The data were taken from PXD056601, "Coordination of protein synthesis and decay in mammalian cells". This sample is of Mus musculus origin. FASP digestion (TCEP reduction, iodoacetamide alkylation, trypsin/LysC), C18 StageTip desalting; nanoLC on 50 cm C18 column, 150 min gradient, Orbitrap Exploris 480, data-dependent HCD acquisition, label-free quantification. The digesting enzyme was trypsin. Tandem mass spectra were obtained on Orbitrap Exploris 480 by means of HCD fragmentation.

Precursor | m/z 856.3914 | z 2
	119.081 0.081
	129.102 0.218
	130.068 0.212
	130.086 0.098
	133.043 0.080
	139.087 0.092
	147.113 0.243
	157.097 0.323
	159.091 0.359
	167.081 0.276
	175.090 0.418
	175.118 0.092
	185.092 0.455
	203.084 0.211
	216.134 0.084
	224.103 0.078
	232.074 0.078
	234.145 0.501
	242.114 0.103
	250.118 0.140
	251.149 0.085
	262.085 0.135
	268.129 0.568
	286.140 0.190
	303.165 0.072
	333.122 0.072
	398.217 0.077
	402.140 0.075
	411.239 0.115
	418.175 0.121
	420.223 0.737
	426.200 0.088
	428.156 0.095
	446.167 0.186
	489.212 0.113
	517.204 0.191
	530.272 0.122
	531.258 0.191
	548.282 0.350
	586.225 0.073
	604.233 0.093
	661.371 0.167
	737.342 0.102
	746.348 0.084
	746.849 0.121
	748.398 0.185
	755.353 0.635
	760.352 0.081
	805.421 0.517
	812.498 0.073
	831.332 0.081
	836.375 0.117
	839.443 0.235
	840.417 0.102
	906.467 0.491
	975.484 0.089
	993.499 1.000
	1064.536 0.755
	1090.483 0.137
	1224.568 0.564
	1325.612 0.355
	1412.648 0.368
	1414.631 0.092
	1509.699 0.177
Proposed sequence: MAPSTC[Carbamidomethyl]ASTGSLQWSK
Confidence in the match: 99%
Calculated mass: 1710.7705 Da; Precursor error: -1.3 ppm; Backbone bonds with an ion: 14 of 15; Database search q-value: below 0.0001; Protein: Disintegrin and metalloproteinase domain-containing protein 10 (Adam10, O35598); Protein's organism: Mus musculus; Order not shown by the fragments: M1-A2
Interpreted peaks:
y1-H2O	129.102
y1-NH3	130.086
imm(C(cam))	133.043
y1	147.113
int PS-CO	157.097
imm(W)	159.091
int PS-H2O	167.081
a2	175.090
int PS	185.092
b2	203.084
y2-H2O	216.134
int C[Carbamidomethyl]A	232.074
y2	234.145
int TC[Carbamidomethyl]	262.085
int PST-H2O	268.129
int PST	286.140
int TC[Carbamidomethyl]A	333.122
y3	420.223
int PSTC[Carbamidomethyl]	446.167
int PSTC[Carbamidomethyl]A	517.204
y4-H2O	530.272
y4-NH3	531.258
y4	548.282
y5	661.371
y14-H2O²⁺	746.348
y14-H2O²⁺ M+1	746.849
y6	748.398
y14²⁺	755.353
y7	805.421
y8	906.467
y9-H2O	975.484
y9	993.499
y10	1064.536
y11	1224.568
y12	1325.612
y13	1412.648
y14	1509.699